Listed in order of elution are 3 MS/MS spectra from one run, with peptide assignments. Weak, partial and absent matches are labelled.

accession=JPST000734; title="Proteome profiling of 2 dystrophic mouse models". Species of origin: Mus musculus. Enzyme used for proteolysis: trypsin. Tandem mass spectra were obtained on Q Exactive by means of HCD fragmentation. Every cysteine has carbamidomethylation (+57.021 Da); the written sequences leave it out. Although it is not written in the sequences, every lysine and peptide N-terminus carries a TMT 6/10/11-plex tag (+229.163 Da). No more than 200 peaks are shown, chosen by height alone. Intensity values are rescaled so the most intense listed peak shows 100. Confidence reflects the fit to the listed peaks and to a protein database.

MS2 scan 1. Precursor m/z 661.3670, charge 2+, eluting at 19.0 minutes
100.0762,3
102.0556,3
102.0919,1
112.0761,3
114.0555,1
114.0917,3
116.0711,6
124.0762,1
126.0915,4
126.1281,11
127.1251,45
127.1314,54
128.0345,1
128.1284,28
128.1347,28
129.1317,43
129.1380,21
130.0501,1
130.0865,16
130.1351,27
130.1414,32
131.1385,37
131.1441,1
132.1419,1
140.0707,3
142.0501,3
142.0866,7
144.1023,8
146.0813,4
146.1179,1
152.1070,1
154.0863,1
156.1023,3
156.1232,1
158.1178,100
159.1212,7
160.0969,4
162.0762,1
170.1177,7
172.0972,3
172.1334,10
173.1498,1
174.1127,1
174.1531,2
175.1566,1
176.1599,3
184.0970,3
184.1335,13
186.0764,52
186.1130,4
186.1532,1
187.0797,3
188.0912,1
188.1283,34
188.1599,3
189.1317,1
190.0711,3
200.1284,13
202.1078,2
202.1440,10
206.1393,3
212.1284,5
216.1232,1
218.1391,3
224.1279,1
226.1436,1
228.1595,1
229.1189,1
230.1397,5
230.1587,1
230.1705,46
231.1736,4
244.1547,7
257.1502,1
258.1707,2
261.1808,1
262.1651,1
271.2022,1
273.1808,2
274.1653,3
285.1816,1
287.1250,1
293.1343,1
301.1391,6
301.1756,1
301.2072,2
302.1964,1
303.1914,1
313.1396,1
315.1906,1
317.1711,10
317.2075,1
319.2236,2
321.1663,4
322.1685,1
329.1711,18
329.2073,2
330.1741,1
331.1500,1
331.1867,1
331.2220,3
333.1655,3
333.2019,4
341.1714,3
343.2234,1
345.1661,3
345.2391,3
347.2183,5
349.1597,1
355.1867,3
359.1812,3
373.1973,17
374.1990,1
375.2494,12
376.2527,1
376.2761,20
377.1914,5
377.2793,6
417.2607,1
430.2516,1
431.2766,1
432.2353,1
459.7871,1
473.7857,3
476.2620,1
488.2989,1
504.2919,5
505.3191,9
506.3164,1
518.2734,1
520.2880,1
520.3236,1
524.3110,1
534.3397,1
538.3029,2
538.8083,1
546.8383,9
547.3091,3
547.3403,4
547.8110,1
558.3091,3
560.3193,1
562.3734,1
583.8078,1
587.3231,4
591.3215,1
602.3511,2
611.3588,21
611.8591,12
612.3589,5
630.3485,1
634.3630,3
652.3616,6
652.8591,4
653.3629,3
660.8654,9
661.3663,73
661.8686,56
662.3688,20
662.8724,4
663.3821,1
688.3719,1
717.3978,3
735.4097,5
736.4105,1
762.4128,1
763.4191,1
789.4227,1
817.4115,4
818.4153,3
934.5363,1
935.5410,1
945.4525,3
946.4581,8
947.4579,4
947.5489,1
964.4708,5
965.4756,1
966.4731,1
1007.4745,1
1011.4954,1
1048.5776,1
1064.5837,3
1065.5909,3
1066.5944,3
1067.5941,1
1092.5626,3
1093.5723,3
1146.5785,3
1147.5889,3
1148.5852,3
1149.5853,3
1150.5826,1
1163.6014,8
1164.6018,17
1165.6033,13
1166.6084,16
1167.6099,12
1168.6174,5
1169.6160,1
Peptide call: no confident match
Neutral mass: 1320.719 Da

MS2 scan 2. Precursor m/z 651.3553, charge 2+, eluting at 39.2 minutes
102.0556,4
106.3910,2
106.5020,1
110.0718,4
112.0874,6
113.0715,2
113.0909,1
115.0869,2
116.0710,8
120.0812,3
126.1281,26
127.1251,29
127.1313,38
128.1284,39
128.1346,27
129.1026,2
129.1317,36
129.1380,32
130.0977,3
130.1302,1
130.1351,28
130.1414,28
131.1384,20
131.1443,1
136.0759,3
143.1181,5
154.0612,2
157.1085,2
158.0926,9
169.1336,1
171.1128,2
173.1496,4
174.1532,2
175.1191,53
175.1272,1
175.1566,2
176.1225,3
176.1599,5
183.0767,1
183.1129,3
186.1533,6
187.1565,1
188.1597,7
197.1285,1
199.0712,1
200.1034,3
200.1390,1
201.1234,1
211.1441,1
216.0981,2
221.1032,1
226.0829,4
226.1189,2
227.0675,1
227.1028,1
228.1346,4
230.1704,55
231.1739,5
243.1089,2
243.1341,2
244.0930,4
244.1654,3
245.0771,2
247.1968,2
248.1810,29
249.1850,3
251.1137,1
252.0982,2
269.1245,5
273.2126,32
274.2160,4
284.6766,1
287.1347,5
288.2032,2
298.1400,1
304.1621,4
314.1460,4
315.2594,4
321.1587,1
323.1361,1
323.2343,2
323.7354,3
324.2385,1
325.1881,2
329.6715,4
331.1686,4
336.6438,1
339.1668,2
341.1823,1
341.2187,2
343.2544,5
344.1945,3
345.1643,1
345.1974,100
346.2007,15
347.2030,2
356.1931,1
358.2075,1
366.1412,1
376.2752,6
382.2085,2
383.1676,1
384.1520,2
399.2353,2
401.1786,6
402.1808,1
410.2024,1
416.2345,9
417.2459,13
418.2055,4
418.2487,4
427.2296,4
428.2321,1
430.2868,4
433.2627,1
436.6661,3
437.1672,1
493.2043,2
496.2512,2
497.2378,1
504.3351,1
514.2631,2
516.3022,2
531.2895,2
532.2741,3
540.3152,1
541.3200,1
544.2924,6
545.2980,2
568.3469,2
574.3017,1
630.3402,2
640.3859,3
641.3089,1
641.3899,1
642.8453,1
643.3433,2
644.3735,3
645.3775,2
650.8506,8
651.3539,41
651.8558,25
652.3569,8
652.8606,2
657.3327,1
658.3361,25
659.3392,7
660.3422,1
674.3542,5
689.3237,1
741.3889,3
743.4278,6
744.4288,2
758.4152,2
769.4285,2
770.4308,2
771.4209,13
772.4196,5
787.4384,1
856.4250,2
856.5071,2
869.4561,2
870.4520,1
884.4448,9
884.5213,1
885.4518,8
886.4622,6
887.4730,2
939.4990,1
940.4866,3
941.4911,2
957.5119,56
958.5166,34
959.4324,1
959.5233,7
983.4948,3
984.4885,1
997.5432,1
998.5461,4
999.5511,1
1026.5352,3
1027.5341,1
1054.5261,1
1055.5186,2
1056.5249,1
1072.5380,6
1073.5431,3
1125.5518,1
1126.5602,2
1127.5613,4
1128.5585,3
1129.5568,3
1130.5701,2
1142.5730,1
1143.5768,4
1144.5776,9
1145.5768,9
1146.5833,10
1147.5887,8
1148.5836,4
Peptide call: no confident match
Neutral mass: 1300.696 Da

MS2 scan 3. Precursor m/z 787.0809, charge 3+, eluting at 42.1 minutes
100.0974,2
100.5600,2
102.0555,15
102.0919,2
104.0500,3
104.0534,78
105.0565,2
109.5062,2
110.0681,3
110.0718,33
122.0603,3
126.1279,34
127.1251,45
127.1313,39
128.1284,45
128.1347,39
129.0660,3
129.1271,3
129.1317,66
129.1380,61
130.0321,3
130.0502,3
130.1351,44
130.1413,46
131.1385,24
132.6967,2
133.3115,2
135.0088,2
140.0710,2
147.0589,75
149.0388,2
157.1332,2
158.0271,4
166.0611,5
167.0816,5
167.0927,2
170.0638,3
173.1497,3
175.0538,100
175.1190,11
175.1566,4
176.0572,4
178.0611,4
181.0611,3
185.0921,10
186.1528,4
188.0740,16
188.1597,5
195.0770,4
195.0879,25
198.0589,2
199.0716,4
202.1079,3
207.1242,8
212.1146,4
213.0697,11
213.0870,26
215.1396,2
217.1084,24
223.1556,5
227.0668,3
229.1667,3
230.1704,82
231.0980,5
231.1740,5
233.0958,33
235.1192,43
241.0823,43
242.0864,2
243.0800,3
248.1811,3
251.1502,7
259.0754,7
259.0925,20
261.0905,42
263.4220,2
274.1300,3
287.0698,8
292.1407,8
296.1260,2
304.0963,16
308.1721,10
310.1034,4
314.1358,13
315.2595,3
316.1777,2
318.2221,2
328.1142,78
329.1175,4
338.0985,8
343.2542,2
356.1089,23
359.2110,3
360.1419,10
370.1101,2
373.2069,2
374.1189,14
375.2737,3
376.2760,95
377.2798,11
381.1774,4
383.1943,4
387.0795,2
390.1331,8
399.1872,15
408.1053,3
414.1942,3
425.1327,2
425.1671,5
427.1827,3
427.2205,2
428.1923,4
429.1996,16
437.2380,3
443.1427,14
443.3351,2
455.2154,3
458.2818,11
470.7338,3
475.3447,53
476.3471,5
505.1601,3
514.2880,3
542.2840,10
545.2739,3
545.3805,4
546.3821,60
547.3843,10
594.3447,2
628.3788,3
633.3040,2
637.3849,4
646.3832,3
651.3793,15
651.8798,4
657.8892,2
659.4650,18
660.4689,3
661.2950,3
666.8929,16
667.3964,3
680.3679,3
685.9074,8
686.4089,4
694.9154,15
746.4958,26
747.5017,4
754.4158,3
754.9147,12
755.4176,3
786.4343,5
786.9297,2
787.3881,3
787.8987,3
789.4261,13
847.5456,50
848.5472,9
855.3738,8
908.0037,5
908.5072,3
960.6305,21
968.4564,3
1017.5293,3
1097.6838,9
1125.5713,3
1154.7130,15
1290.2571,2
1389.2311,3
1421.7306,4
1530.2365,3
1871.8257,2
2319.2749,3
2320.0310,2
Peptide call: unassigned
Neutral mass: 2358.221 Da